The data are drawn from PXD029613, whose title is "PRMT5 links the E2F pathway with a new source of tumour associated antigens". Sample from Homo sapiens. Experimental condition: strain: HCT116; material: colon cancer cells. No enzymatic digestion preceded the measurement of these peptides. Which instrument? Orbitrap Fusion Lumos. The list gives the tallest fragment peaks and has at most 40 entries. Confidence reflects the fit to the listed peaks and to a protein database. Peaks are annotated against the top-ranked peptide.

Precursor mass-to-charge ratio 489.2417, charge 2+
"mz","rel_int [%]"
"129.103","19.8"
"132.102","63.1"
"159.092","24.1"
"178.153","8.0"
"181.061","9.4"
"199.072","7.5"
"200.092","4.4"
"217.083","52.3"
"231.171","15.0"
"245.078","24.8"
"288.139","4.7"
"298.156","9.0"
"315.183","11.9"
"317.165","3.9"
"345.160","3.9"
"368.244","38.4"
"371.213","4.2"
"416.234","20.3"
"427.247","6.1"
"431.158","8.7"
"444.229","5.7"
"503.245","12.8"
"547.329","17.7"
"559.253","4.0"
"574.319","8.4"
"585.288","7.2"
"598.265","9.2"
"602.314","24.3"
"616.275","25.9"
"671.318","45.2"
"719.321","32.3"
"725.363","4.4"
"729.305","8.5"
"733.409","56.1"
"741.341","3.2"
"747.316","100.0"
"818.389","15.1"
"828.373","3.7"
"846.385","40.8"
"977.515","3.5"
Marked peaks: {"132.10": "y(1)", "159.09": "imm W", "217.08": "a(2)", "231.17": "y(2)", "245.08": "b(2)", "288.14": "int GMV", "315.18": "int WK", "317.17": "int KGM", "416.23": "int KGMV", "431.16": "b(3)", "444.23": "int EWK", "503.25": "int WKGM", "547.33": "y(5)", "559.25": "b(4)", "598.27": "b(5)-18", "616.28": "b(5)", "719.32": "a(6)", "729.31": "b(6)-18", "733.41": "y(6)", "747.32": "b(6)", "818.39": "a(7)", "828.37": "b(7)-18", "846.39": "b(7)"}
Hits:
#1 DEWKGMVL - 99%
Modified residues: none; Molecular formula: C44H68N10O13S; Backbone bonds with an ion: 6 of 7; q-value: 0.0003; Protein: Spindlin-4 (SPIN4, Q56A73); Residues: 135-142; Species: Homo sapiens; Neutral mass: 976.469 Da; Order taken from the database: D1-E2